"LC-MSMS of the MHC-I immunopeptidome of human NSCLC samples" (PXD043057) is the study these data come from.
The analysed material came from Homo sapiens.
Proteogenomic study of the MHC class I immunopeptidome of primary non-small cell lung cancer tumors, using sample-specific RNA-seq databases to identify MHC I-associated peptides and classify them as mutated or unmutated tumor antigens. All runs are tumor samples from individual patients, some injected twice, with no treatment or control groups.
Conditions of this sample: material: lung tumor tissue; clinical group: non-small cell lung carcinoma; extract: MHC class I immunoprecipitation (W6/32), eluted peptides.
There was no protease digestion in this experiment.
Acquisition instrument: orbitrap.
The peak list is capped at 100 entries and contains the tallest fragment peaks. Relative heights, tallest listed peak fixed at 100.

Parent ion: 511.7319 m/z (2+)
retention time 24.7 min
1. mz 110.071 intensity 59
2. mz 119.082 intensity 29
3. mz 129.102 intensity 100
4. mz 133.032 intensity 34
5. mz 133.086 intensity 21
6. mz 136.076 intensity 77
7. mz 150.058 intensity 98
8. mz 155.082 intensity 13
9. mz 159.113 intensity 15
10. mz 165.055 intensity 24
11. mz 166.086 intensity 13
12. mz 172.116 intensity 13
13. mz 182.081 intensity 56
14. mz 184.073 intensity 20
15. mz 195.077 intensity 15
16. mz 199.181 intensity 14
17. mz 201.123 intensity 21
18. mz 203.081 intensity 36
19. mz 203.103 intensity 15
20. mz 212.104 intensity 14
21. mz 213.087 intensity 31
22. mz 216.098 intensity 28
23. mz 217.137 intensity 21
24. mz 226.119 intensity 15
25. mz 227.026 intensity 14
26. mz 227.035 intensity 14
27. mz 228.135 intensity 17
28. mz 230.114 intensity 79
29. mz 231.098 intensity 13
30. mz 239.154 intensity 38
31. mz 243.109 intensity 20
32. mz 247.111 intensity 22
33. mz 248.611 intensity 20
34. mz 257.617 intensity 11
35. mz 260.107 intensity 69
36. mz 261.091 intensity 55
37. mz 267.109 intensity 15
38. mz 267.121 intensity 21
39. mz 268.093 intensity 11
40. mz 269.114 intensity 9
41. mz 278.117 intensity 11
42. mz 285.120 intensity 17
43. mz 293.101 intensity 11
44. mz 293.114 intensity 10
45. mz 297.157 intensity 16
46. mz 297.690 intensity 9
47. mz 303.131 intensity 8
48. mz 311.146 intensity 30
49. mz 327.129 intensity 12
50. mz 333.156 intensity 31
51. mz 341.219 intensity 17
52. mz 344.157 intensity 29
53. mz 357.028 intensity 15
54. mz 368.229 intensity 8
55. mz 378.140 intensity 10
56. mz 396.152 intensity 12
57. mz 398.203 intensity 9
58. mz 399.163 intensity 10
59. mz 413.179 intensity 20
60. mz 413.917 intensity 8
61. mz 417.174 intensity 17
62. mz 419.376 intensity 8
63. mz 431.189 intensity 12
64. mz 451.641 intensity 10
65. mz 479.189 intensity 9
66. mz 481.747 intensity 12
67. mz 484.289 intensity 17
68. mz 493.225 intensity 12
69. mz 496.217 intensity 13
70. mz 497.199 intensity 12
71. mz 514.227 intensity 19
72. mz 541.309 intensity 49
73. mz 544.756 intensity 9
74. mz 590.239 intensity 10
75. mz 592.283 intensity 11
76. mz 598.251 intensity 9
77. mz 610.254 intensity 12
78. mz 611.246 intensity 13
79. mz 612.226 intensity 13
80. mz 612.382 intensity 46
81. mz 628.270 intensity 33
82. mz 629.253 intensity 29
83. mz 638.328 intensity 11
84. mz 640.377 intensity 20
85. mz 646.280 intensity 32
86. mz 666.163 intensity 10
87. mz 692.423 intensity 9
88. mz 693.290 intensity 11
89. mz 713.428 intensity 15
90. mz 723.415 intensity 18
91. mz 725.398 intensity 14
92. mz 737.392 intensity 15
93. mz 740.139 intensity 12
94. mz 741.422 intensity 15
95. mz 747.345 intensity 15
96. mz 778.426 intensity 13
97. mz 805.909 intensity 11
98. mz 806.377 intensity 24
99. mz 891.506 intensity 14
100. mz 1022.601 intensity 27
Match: TQNSTNVQM (99%)
PTMs: none
Calculated monoisotopic mass: 1021.4499 Da
Intensity explained: 27%
Bond coverage: 6 of 8
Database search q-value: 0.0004
Source protein: Protein BTG1 (BTG1, P62324)
Residues: 134-142
Taxon: Homo sapiens
Precursor neutral mass: 1021.449 Da
Residues the ladder does not order: T1-Q2, T5-N6
Identified fragments: [(150.058, "y1"), (212.104, "b2-H2O"), (213.087, "b2-NH3"), (230.114, "b2"), (260.107, "y2-H2O"), (261.091, "y2-NH3"), (278.117, "y2"), (285.120, "internal-NST-H2O"), (303.131, "internal-NST"), (327.129, "b3-NH3"), (344.157, "b3"), (413.179, "b4-H2O"), (417.174, "internal-NSTN"), (431.189, "b4"), (514.227, "b5-H2O"), (628.270, "b6-H2O"), (629.253, "b6-NH3"), (646.280, "b6")]